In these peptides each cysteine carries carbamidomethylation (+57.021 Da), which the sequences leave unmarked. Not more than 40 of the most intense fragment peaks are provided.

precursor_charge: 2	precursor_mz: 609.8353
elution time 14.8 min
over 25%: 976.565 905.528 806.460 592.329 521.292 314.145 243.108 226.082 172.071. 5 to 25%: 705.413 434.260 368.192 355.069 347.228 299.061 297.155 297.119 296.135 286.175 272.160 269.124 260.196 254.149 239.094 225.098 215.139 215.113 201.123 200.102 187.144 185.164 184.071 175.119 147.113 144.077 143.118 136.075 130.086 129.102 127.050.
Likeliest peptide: NGAAVTIASSSLK (99%)
PTMs: none
Elemental formula: C51H91N15O19
Error: -4.5 ppm
Share of listed intensity explained: 86%
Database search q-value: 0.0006
Measured neutral mass: 1217.656 Da
Residues whose order the peaks leave open: N1-G2
Marked peaks:
mz,ion
129.102,y1-H2O
130.086,y1-NH3
144.077,a2
147.113,y1
172.071,b2
187.144,TI-CO internal
200.102,GAA internal
201.123,VT internal
215.113,a3
215.139,TI internal
225.098,b3-H2O
226.082,b3-NH3
243.108,b3
254.149,AVT-H2O internal
260.196,y2
272.160,AVT internal
286.175,TIA internal
296.135,b4-H2O
297.119,b4-NH3
314.145,b4
347.228,y3
434.260,y4
521.292,y5
592.329,y6
705.413,y7
806.460,y8
905.528,y9
976.565,y10

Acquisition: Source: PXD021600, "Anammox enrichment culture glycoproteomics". The study's record names Candidatus Kuenenia stuttgartensis and Candidatus Brocadia sapporoensis. Sample details: material: enrichment culture biomass. Proteolytic enzyme: trypsin. Run on Q Exactive, fragmented with HCD.